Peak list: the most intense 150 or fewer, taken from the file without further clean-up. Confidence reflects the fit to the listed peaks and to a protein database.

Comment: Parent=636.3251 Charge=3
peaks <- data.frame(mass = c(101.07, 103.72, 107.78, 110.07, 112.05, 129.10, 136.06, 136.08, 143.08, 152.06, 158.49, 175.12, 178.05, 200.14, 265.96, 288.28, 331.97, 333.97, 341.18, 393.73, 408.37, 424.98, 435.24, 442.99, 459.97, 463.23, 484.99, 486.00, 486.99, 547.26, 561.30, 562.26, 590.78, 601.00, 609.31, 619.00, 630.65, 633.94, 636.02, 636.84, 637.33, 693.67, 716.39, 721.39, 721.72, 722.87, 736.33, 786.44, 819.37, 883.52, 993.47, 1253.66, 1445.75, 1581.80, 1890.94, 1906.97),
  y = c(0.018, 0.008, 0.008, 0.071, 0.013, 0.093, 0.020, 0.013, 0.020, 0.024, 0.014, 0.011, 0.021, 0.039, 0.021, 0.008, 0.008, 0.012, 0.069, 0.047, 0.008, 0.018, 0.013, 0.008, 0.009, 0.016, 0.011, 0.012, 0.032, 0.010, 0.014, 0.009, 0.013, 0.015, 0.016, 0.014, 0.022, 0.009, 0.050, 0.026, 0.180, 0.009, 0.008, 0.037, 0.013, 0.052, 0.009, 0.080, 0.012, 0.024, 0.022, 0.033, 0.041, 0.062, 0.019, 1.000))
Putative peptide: (pyro)-QTLHSDATVGQPKVESAR
Confidence: 0.90
Modified residues: cyclisation to pyroglutamate on the N-terminus
Molecular formula: C80H131N25O29
Share of listed intensity explained: 60%
Measured neutral mass: 1905.953 Da
What each peak is: precursor = 1906.97 | y7 = 786.44 | imm(H) = 110.07 | y15 = 1581.80 | y14^2+ = 722.87 | y7^2+ = 393.73 | b14 = 1445.75 | b10 = 993.47 | precursor-NH3^3+ = 630.65 | imm(Q) = 101.07 | b4 = 463.23 | y5 = 561.30 | a4 = 435.24 | y1 = 175.12 | b7 = 736.33

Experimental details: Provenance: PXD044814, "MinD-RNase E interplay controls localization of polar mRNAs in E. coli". The biological source of the sample is Escherichia coli. Sample conditions: strain: chi1488 (minicell-producing); material: minicells (cell poles); extract: anti-GFP pull-down of MS2-GFP-bound RNA, on-bead tryptic digest. Proteins were cut into peptides with trypsin. The data come from Q Exactive Plus. Fragments with a clear isotope pattern were recalculated as singly charged ions.